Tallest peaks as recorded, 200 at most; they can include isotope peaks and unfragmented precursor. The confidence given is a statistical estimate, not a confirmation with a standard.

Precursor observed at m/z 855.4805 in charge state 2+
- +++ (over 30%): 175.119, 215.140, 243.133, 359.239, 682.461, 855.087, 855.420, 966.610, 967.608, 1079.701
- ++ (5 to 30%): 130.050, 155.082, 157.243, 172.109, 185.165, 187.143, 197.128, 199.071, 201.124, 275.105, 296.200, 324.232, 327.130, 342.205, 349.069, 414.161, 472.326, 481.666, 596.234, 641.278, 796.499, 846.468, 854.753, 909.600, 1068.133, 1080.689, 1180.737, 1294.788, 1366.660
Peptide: QASENTLGLNPIIALR 99%
Modified residues: none; Mass error: -0.4 ppm; Bond coverage: 10 of 15; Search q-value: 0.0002; Precursor neutral mass: 1708.946 Da
Peak identities: 966.610 y9+, 1079.701 y10+, 215.140 internal-TL, 682.461 y6+, 175.119 y1+, 967.608 y9+ M+1, 359.239 y3+, 197.128 internal-TL-H2O, 1294.788 y12+, 796.499 y7+, 1180.737 y11+, 472.326 y4+, 846.468 prec-H2O++, 172.109 a2+, 909.600 y8+, 187.143 internal-TL-CO

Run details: The protease here was trypsin. Fragmentation was carried out by HCD, with Q Exactive as the instrument.